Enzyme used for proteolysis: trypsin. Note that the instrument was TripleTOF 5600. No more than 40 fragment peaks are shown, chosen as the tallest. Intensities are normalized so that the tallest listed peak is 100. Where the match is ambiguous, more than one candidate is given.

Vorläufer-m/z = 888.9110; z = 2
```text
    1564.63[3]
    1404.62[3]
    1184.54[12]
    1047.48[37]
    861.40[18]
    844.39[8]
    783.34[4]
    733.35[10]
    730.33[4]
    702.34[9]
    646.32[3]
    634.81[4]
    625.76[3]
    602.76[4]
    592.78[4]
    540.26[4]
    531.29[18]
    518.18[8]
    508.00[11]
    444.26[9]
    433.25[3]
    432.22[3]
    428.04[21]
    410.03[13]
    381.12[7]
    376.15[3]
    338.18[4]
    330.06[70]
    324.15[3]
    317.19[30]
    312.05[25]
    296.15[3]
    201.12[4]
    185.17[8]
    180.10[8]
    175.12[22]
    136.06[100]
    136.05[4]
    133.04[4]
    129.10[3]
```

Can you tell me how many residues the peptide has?
Peptide length = 15 residues.

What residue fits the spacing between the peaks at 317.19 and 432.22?
Gap: 115.03 | Match: aspartate (D) | Residue mass: 115.03

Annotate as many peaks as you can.
133.04 → immonium C(cam)
175.12 → y1
185.17 → a2
317.19 → y3
381.12 → int C(+57.02)GY
432.22 → y4
518.18 → int C(+57.02)GYH
531.29 → y5
592.78 → y10²⁺
646.32 → y6
702.34 → a6
730.33 → b6
733.35 → y7
844.39 → y8-NH3
861.40 → y8
1047.48 → y9
1184.54 → y10
1404.62 → y12
1564.63 → y13

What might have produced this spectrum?
VIC(+57.02)GYHWQSDVDAAR, probability 99%

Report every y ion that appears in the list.
y1, y3, y4, y5, y6, y7, y8, y9, y10, y12 and y13.

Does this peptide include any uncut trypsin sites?
None present.

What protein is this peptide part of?
Acid phosphatase (KPZU09_21250, A0A919HPN5), residues 202 to 216; number of other genes with the same peptide: 4.